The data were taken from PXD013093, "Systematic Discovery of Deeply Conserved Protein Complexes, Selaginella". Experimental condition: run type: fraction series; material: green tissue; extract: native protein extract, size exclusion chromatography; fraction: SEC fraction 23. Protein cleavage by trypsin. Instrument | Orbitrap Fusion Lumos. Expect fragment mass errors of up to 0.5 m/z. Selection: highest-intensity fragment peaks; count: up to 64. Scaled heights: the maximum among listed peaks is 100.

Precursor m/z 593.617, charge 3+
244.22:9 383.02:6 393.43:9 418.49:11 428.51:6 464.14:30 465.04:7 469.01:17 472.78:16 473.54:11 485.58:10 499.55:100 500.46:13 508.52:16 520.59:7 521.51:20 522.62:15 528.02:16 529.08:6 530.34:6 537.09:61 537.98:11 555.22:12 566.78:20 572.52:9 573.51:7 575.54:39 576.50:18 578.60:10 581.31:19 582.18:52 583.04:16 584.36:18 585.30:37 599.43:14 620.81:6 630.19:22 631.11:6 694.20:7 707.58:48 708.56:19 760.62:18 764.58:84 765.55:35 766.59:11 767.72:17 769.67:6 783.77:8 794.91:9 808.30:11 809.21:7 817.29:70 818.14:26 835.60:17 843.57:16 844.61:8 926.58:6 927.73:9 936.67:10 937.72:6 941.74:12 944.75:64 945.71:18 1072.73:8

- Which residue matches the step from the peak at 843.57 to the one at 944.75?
  The match is threonine (T): gap 101.18, residue mass 101.05.

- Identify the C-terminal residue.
  The residue is lysine (K).

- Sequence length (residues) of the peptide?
  The peptide is 15 residues long.

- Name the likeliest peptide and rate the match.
  HNM[+15.9949]LSPFTAGWQM[+15.9949]VK
Conf.: 99%
Runners-up: none

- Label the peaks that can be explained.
  * 383.02 = y6++
* 393.43 = y3+
* 418.49 = y7++
* 464.14 = b8-H2O++
* 469.01 = y8++
* 472.78 = b8++
* 499.55 = b9-H2O++
* 508.52 = b9++
* 521.51 = y4+
* 528.02 = b10-H2O++
* 537.09 = b10++
* 599.43 = b5+
* 630.19 = b11++
* 694.20 = b12++
* 707.58 = y5+
* 708.56 = y5+ isotope
* 764.58 = y6+
* 765.55 = y6+ isotope
* 767.72 = b13++
* 808.30 = b14-H2O++
* 817.29 = b14++
* 835.60 = y7+
* 843.57 = b7+
* 844.61 = b7+ isotope
* 926.58 = b8-H2O+
* 936.67 = y8+
* 937.72 = y8+ isotope
* 944.75 = b8+
* 945.71 = b8+ isotope
* 1072.73 = b10+

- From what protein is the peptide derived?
  Aminotransferase (SELMODRAFT_270846, D8RGS2), residues 15 to 29; the same sequence is also encoded elsewhere (other genes: 1).

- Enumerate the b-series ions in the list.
  b5, b7, b8, b9, b10, b11, b12, b13 and b14.

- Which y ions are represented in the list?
  y3, y4, y5, y6, y7 and y8.